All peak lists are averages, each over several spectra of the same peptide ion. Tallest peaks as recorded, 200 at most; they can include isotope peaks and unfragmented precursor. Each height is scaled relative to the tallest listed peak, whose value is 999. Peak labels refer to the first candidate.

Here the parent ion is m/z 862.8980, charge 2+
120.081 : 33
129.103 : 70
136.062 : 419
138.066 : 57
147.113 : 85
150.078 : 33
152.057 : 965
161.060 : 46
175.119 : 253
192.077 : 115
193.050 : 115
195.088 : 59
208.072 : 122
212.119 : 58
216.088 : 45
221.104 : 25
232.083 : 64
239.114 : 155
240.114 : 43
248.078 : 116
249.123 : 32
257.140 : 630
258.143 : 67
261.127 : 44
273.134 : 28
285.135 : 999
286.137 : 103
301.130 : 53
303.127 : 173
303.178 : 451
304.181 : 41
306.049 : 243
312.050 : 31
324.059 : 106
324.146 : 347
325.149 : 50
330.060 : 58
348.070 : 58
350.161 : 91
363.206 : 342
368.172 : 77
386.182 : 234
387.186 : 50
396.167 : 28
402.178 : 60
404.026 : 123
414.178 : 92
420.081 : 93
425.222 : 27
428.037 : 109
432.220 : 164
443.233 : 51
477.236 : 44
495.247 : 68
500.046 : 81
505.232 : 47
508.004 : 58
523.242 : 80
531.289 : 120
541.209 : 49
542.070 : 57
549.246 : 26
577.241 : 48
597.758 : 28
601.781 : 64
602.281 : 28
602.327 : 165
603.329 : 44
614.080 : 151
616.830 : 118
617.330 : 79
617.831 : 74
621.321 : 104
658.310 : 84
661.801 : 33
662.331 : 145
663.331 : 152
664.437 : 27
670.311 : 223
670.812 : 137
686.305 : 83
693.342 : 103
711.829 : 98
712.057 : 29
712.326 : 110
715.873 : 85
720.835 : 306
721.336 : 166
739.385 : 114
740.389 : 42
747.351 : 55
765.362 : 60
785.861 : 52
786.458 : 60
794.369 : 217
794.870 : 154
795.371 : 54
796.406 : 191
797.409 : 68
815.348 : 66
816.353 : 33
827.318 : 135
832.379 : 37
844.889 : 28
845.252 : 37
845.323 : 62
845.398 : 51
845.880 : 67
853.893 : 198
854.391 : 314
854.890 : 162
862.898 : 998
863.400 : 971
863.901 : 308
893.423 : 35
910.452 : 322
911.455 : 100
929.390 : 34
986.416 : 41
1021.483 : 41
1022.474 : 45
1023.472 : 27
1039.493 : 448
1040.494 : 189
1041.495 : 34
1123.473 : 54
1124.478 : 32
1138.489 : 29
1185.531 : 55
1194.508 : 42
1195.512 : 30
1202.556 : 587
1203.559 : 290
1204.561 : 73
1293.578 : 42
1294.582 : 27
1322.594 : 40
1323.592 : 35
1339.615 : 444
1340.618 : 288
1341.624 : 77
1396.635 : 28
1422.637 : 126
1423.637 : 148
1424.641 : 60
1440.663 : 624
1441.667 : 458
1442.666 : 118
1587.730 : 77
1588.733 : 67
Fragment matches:
- 175.119: y1 +R
- 303.178: y2 +Q
- 432.220: y3 +E
- 531.289: y4 +V
- 602.327: y5 +A
- 739.385: y6 +H
- 796.406: y7 +G
- 910.452: y8 +N
- 1039.493: y9 +E
- 1202.556: y10 +Y
- 601.781: y10^2+
- 1339.615: y11 +H
- 670.311: y11^2+
- 1440.663: y12 +T
- 720.835: y12^2+
- 1587.730: y13 +F
- 794.369: y13^2+
- 285.135: b2 +HF
- 386.182: b3 +T
- 523.242: b4 +H
- 686.305: b5 +Y
- 815.348: b6 +E
- 929.390: b7 +N
- 986.416: b8 +G
- 1123.473: b9 +H
- 1194.508: b10 +A
- 597.758: b10^2+
- 1293.578: b11 +V
- 893.423: y8-NH3
- 1021.483: y9-H2O
- 1022.474: y9-NH3
- 1185.531: y10-NH3
- 1322.594: y11-NH3
- 661.801: y11-NH3^2+
- 1423.637: y12-NH3
- 712.326: y12-NH3^2+
- 785.861: y13-NH3^2+
- 368.172: b3-H2O
- 505.232: b4-H2O
- 257.140: a2
- 495.247: a4
- 658.310: a5
- 853.893: parent-H2O^2+
- 854.391: parent-NH3^2+
- 862.898: parent^2+
- 195.088: GH internal
- 221.104: TH-H2O internal
- 239.114: TH internal
- 249.123: FT internal
- 273.134: HY-CO internal
- 301.130: HY internal
- 402.178: THY internal
- 549.246: FTHY internal
- 120.081: imm F
- 240.114: TH internal iso1
- 258.143: a2 iso1
- 286.137: b2 iso1
- 304.181: y2 iso1
- 387.186: b3 iso1
- 602.281: y10^2+ iso1
- 603.329: y5 iso1
- 670.812: y11^2+ iso1
- 721.336: y12^2+ iso1
- 740.389: y6 iso1
- 794.870: y13^2+ iso1
- 795.371: y13^2+ iso2
- 797.409: y7 iso1
- 816.353: b6 iso1
- 854.890: parent-NH3^2+ iso1
- 863.400: parent^2+ iso1
- 863.901: parent^2+ iso2
- 911.455: y8 iso1
- 1023.472: y9-NH3 iso1
- 1040.494: y9 iso1
- 1041.495: y9 iso2
- 1124.478: b9 iso1
- 1195.512: b10 iso1
- 1203.559: y10 iso1
- 1204.561: y10 iso2
- 1294.582: b11 iso1
- 1323.592: y11-NH3 iso1
- 1340.618: y11 iso1
- 1341.624: y11 iso2
- 1424.641: y12-NH3 iso1
- 1441.667: y12 iso1
- 1442.666: y12 iso2
- 1588.733: y13 iso1
First choice: HFTHYENGHAVEQR (prob. 99%)
Mods: none | Monoisotopic mass: 1723.7815 Da | Backbone bonds with an ion: 13 of 13 | Source protein: Arylamine N-acetyltransferase (nhoA, P77567) | Position in protein: 221-234 | Protein's organism: Escherichia coli

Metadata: organism=Escherichia coli. The technique used to fragment the peptides was HCD.